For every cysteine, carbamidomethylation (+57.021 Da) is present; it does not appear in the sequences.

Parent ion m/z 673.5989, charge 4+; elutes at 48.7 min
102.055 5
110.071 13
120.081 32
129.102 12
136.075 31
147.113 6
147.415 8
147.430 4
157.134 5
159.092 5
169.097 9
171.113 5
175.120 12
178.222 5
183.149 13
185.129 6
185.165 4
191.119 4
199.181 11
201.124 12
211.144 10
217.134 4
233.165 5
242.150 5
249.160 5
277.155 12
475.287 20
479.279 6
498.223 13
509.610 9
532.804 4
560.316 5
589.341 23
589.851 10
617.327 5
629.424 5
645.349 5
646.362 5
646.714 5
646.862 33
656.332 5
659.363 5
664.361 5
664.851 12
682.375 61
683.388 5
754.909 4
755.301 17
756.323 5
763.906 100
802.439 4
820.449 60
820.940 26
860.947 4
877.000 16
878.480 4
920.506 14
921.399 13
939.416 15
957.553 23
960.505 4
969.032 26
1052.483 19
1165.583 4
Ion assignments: 175.120 y1+, 475.287 y8++, 532.804 y9++, 589.341 y10++, 646.862 y11++, 682.375 y12++, 763.906 y13++, 509.610 y13+++, 820.449 y14++, 877.000 y15++, 920.506 y16++, 969.032 y17++, 646.362 y17+++, 498.223 b5+, 939.416 b9+, 1052.483 b10+, 1165.583 b11+, 754.909 y13-H2O++, 960.505 y17-NH3++, 921.399 b9-H2O+, 157.134 internal LA-CO, 185.129 internal LA, 201.124 internal SL, 249.160 internal LY-CO, 277.155 internal LY, 102.055 immonium E, 110.071 immonium H, 136.075 immonium Y, 589.851 y10++ isotope, 820.940 y14++ isotope
Best candidate: PGDLDQEPSLLYADLDHLALSRPR, 99%
Formula: C118H187N33O39; Share of listed intensity explained: 69%; Bonds covered: 12 of 23; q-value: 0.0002; Peptide ends: one end was not made by the enzyme; Order not fixed by the main ion series: P1-D5, Q6-E7, H17-P23

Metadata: Sample details: run type: standard; material: synthetic tryptic peptide pool. Instrument: Orbitrap Fusion ETD, HCD. Material: synthetic peptides.